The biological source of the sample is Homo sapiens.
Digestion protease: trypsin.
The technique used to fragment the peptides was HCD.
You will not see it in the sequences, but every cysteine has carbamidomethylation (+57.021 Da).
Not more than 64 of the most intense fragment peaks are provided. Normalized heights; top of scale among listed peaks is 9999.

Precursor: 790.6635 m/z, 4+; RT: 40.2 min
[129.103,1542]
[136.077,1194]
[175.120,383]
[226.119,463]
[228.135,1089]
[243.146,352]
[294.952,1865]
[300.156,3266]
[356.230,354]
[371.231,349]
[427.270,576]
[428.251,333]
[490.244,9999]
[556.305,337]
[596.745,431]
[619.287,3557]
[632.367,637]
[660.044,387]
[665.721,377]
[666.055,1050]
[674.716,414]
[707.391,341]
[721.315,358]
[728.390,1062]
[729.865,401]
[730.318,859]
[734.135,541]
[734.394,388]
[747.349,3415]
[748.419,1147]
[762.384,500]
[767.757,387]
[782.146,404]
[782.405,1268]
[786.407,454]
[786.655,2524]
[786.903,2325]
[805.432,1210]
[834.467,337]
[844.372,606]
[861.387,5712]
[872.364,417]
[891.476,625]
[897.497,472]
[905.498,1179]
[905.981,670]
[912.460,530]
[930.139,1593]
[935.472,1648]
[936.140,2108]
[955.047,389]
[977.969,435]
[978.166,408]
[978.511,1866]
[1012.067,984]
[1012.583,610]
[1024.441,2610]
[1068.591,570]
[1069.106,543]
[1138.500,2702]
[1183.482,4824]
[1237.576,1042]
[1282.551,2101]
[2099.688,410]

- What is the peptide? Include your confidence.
  LNKAEIEQSQRVVKADIVNYNQEPMSR [firm]

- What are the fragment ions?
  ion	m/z
immonium Y	136.077
y1	175.120
b2	228.135
NK internal	243.146
ADI internal	300.156
b3	356.230
b4	427.270
KADI internal	428.251
y4	490.244
b5	556.305
y5	619.287
b18^3	674.716
y6-17	730.318
y6	747.349
b13^2	748.419
precursor-17^4	786.407
y7-17	844.372
y7	861.387
b16^2	905.498
y24^3	935.472
y25^3	978.166
y8	1024.441
b19^2	1068.591
y9	1138.500
y10	1237.576